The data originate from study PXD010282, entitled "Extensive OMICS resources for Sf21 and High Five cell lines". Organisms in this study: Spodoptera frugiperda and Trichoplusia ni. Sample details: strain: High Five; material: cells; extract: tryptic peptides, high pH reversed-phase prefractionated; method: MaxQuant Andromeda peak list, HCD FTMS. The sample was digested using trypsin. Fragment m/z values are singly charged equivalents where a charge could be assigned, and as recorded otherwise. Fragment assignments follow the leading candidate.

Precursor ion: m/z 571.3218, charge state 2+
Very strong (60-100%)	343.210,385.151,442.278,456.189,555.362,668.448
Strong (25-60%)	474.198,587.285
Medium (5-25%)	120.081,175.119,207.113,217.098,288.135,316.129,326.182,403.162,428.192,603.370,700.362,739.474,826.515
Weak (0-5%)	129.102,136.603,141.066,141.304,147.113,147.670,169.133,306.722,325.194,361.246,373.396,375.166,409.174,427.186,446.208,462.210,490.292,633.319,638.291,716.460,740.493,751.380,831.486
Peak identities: {"175.119": "y1 +R", "343.210": "y3 +PA", "442.278": "y4 +V", "555.362": "y5 +L", "668.448": "y6 +L", "826.515": "y8 +SA", "316.129": "b3 +[-17.0265]-QGF", "403.162": "b4 +S", "474.198": "b5 +A", "587.285": "b6 +L", "700.362": "b7 +L", "326.182": "y3-NH3", "385.151": "b4-H2O", "456.189": "b5-H2O", "141.066": "a2", "288.135": "a3", "375.166": "a4", "120.081": "imm. F"}
First choice: [-17.0265]-QGFSALLVPAR
Confidence: confident, 99%
Calculated monoisotopic mass: 1140.6291 Da; Error: -0.1 ppm; Backbone bonds with an ion: 7 of 10; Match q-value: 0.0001; Source protein: Regulator of chromosome condensation-like (LOC113505125, A0A7E5WT37); Location: 231-241; Species: Trichoplusia ni; Order not shown by the fragments: Q1-F3, P9-A10